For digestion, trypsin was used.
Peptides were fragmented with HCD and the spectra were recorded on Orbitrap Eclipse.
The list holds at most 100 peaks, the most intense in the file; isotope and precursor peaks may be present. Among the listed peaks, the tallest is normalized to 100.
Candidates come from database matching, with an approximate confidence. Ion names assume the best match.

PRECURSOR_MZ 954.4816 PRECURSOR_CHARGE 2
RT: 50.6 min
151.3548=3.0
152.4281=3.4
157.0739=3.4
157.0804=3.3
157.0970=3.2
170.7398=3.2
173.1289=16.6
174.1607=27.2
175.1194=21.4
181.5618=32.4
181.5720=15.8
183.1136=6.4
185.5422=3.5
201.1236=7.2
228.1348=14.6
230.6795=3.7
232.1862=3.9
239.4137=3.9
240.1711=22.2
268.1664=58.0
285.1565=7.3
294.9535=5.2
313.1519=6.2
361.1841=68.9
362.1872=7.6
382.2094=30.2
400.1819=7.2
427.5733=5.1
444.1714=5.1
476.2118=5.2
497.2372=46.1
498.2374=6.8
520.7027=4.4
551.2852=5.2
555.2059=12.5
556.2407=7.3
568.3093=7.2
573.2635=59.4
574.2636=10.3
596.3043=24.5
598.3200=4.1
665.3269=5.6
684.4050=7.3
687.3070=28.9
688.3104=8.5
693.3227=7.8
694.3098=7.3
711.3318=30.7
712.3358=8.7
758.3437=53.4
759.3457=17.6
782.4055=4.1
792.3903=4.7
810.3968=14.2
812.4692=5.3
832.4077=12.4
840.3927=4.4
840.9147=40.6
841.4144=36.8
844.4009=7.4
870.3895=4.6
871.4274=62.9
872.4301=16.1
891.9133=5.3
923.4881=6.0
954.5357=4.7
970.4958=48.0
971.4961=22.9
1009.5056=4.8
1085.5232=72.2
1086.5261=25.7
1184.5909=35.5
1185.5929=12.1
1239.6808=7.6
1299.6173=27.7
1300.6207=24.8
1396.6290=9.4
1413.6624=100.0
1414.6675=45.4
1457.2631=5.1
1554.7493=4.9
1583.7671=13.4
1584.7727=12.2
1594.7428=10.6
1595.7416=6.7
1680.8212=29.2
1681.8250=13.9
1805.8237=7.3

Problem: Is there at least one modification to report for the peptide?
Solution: Yes, namely acetylation on K4.

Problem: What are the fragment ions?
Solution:
y1 175.12
y3 361.18
y4 476.21
y5 573.26
y6 687.31
y7 758.34
y8 871.43
y9 970.50
y10 1085.52
y11 1184.59
y12 1299.62
y13 1413.66
y14 1583.77
y14^2 792.39
y15 1680.82
y15^2 840.91
b2 228.13
y5-NH3 556.24
y13-NH3 1396.63
y15-NH3^2 832.41
int PK[Acetyl]-CO 240.17
int PK[Acetyl] 268.17
int K[Acetyl]N 285.16
int NPK[Acetyl] 382.21
int K[Acetyl]ND 400.18
int NDVD 444.17
int PK[Acetyl]ND 497.24
int PK[Acetyl]NDV 596.30
int PK[Acetyl]NDVD 711.33
y3+i 362.19
int PK[Acetyl]ND+i 498.24
y5+i 574.26
y6+i 688.31
int PK[Acetyl]NDVD+i 712.34
y7+i 759.35
y15^2+i 841.41
y8+i 872.43
y9+i 971.50
y10+i 1086.53
y11+i 1185.59
y12+i 1300.62
y13+i 1414.67
y14+i 1584.77
y15+i 1681.83

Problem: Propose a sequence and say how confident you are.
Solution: INPK[Acetyl]NDVDVIANPDGER 0.99

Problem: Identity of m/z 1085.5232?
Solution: The ion observed at m/z 1085.5232 is y10. It represents the last 10 residues (DVIANPDGER), charge 1+.

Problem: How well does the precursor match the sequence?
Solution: The m/z should be 954.4765 in theory, so the error is +5.3 ppm.

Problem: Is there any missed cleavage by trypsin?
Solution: Zero missed sites.